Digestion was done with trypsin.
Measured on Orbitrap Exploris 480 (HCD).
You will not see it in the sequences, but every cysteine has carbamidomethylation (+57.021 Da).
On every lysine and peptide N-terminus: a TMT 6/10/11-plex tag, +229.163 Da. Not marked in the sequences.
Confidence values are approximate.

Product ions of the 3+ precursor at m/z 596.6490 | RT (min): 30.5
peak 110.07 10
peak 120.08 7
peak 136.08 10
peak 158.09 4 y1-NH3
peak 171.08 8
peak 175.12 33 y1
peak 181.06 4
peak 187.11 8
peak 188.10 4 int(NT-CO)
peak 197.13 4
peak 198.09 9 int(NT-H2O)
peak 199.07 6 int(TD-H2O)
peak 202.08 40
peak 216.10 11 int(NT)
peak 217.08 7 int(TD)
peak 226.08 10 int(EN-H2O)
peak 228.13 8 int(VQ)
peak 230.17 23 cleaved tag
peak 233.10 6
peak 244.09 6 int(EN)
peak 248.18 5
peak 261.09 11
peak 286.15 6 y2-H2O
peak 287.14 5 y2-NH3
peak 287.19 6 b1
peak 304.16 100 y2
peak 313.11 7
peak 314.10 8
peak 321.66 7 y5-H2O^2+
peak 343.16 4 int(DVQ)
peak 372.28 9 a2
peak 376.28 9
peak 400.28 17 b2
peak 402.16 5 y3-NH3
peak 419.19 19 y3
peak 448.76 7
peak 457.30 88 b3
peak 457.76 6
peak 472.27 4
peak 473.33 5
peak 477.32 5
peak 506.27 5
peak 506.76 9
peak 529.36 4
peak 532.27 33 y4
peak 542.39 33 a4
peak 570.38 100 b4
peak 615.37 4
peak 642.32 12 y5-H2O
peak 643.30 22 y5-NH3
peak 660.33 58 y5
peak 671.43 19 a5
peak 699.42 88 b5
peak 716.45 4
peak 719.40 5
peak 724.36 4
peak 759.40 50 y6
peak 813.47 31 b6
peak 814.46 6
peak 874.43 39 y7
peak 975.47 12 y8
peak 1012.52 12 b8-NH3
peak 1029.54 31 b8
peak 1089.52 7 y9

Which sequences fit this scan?
#1 GLGLENTDVQLDER [confident, 99%]